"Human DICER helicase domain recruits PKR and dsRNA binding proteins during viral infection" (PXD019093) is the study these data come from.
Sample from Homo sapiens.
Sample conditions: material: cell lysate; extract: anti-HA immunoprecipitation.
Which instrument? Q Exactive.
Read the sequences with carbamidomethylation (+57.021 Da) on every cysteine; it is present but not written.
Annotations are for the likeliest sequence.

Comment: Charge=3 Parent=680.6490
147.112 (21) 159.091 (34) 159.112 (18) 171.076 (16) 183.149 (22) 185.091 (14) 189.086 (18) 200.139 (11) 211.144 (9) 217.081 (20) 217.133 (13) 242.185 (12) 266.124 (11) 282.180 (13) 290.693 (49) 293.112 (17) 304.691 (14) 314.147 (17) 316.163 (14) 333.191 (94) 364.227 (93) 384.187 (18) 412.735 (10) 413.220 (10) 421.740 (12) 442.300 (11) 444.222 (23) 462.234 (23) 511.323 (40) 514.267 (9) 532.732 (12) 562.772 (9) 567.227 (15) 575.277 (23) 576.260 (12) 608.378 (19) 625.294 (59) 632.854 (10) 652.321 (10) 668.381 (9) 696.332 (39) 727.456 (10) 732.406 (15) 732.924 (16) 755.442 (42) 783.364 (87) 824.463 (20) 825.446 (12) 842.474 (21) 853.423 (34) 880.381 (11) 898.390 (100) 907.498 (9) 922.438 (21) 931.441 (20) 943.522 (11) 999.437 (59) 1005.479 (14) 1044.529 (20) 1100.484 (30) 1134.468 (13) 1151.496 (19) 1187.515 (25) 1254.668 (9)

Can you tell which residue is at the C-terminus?
K, lysine.

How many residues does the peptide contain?
A total of 17 residues.

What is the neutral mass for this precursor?
2038.925 Da = 3 × (m/z − 1.00728).

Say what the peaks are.
y(1) +K 147.112; y(2) +W 333.191; y(3) +E 462.234; y(4) +Y 625.294; y(5) +A 696.332; y(6) +S 783.364; y(7) +D 898.390; y(8) +T 999.437; y(9) +T 1100.484; y(10) +S 1187.515; b(2) +KI 242.185; b(4) +SL 442.300; b(7) +S(ph)PF 853.423; y(2)-NH3 316.163; y(3)-H2O 444.222; y(7)-H2O 880.381; b(5)-H3PO4 511.323; b(6)-H3PO4 608.378; b(6)-H3PO4++ 304.691; b(7)-H3PO4 755.442; b(8)-H3PO4 842.474; b(8)-H2O 922.438; b(8)-H3PO4++ 421.740; b(9)-H3PO4 943.522; b(10)-H2O++ 562.772; ST-H2O internal 171.076; ST internal 189.086; TD internal 217.081; YE internal 293.112; immonium W 159.091

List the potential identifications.
- KISLS(ph)PFSTTDSAYEWK (confidence 0.98)

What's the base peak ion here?
The peak at m/z 898.390 is assigned to y(7), which represents the last 7 residues (DSAYEWK), charge 1+.